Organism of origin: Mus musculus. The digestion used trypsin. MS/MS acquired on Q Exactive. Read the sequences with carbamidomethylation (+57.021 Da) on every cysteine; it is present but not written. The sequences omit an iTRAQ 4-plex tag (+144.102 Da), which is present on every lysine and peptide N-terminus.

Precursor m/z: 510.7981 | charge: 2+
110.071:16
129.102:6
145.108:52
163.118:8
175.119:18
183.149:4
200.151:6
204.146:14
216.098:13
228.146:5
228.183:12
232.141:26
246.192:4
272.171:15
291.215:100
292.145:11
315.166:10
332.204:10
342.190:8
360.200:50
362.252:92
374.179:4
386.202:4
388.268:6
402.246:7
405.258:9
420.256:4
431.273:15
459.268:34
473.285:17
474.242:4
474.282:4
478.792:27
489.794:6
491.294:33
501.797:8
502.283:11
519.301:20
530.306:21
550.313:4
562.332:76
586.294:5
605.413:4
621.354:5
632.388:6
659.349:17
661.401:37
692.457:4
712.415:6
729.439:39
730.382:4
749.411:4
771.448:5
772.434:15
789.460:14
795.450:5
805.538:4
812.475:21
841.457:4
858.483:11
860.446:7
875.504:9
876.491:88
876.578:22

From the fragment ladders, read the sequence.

A precursor at m/z 510.7981 with charge 2+ means a neutral mass of 1019.582 Da.

Take water plus a proton (19.018) as the start and read the y series from the C-terminus:
y1 291.215: +272.197 = K(+144.10)
y2 362.252: +71.037 = A
y3 491.294: +129.042 = E
y4 562.332: +71.038 = A
y5 661.401: +99.069 = V
y6 789.460: +128.059 = Q
Intact peptide (MH+) less the final y ion: 231.13 = S with the terminal +144.10

The b-ion series, read from the N-terminus, with a start of 1.007 (one proton):
b1 232.141: +231.134 = S with the terminal +144.10
b2 360.200: +128.059 = Q
b3 459.268: +99.068 = V
b4 530.306: +71.038 = A
b5 659.349: +129.043 = E
b6 730.382: +71.033 = A
End of the b ladder to MH+ - H2O: 272.20 = K(+144.10)

SQVAEAK is the matched peptide, and its calculated mass is 1019.585 Da.

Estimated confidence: 99%
Peak annotations: [(145.11, "intact tag"), (204.15, "a1+"), (232.14, "b1+"), (291.22, "y1+"), (332.20, "a2+"), (342.19, "b2-H2O+"), (360.20, "b2+"), (362.25, "y2+"), (431.27, "a3+"), (459.27, "b3+"), (473.29, "y3-H2O+"), (491.29, "y3+"), (501.80, "precursor-H2O++"), (502.28, "precursor-NH3++"), (530.31, "b4+"), (562.33, "y4+"), (659.35, "b5+"), (661.40, "y5+"), (730.38, "b6+"), (771.45, "y6-H2O+"), (772.43, "y6-NH3+"), (789.46, "y6+")]